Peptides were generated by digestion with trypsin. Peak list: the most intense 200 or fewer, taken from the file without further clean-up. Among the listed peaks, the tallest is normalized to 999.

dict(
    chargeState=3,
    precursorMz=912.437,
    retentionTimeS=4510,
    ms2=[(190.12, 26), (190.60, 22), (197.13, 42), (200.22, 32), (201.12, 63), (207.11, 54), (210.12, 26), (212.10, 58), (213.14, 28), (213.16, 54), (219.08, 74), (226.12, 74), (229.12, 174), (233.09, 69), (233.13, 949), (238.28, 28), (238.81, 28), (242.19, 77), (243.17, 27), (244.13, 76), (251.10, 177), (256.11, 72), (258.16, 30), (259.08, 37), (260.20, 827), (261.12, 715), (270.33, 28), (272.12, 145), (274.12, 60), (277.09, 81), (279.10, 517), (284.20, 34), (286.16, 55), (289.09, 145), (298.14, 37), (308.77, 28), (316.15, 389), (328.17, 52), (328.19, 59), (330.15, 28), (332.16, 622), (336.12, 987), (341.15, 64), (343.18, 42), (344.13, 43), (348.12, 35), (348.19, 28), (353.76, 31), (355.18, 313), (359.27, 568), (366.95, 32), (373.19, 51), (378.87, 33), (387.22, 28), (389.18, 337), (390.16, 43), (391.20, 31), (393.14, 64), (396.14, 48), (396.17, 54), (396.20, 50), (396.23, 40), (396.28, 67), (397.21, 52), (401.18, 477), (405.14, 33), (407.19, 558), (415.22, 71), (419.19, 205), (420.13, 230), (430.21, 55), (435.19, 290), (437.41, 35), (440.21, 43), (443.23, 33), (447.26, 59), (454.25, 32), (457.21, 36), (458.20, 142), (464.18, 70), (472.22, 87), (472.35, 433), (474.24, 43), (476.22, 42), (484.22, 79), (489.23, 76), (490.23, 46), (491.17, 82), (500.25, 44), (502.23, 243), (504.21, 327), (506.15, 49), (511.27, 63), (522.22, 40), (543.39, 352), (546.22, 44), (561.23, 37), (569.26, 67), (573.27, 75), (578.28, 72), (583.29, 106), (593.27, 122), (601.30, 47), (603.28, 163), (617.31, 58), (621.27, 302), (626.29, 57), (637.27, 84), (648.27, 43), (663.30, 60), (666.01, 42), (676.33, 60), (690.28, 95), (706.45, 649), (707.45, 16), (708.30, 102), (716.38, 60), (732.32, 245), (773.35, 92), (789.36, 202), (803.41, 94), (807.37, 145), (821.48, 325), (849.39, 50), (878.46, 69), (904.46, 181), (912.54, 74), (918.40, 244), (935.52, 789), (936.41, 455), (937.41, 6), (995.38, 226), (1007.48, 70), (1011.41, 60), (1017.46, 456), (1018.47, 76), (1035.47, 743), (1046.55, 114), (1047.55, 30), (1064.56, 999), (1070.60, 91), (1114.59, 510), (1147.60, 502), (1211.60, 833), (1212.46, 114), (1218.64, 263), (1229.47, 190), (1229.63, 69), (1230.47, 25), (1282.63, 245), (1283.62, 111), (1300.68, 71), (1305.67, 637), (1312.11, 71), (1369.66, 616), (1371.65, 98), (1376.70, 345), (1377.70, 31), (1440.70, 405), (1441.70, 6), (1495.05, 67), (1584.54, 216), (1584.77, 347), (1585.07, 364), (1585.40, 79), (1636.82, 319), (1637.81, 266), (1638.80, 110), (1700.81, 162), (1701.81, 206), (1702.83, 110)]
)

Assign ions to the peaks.
- y9, 1064.56
- b3, 336.12
- int. PY-CO, 233.13
- y10, 1211.60
- y2, 260.20
- y8, 935.52
- b9, 1035.47
- int. PY, 261.12
- y6, 706.45
- y12-CH4SO, 1305.67
- int. PYA, 332.16
- y12, 1369.66
- y3, 359.27
- a4, 407.19
- b2, 279.10
- y10-CH4SO, 1147.60
- b9-H2O, 1017.46
- b8, 936.41
- y4, 472.35
- y13, 1440.70
- int. SVE, 316.15
- y5, 543.39
- y13-CH4SO, 1376.70
- y7, 821.48
- y15-CH4SO, 1636.82
- int. VWS-H2O, 355.18
- b5, 621.27
- b4, 435.19
- y15-CH4SO 13C, 1637.81
- y11-CH4SO, 1218.64
- y11, 1282.63
- b8-H2O, 918.40
- int. WSVE, 502.23
- y15 13C, 1701.81
- int. PYAS, 419.19
- b7-H2O, 789.36
- a2, 251.10
- int. VE, 229.12
- y15, 1700.81
- b7, 807.37
- int. DGV, 272.12
- int. DGVW, 458.20
- a5, 593.27
- y9-H2O, 1046.55
- b6, 708.30
- b6-H2O, 690.28
- int. PYASAM[+15.9949], 637.27
- int. M[+15.9949]E, 277.09
- y2-H2O, 242.19
- b9-H2O 13C, 1018.47
- int. AM[+15.9949], 219.08
- int. WS-H2O, 256.11
- int. SVEV, 415.22
- a9, 1007.48
- int. NDYA, 464.18
- int. NDY, 393.14
- int. VE-CO, 201.12
- y12-H2O++, 676.33
- int. WS, 274.12
- int. VEV, 328.19
- int. YALV, 447.26
- int. GVWS, 430.21
- int. VW, 286.16
- int. LV, 213.16
- int. VWS, 373.19
- int. M[+15.9949]END, 506.15
- int. PYASA, 490.23
- int. VP, 197.13
- int. GVW, 343.18
- int. M[+15.9949]E-H2O, 259.08
- int. SVE-H2O, 298.14
- int. AM[+15.9949]E, 348.12
- int. ALV, 284.20
- y13-CH4SO 13C, 1377.70
- y9-H2O 13C, 1047.55
- int. VW-CO, 258.16
- int. YAL, 348.19
- y2-NH3, 243.17
- y6 13C, 707.45
- y13 13C, 1441.70
- b8 13C, 937.41

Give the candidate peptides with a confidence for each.
YDGVWSVEVPYASAM[+15.9949]ENDYALVLK
How sure: 99%

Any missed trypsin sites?
None present.

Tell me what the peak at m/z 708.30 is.
The peak at m/z 708.30 comes from b6, that is, the first 6 residues (YDGVWS), charge 1+.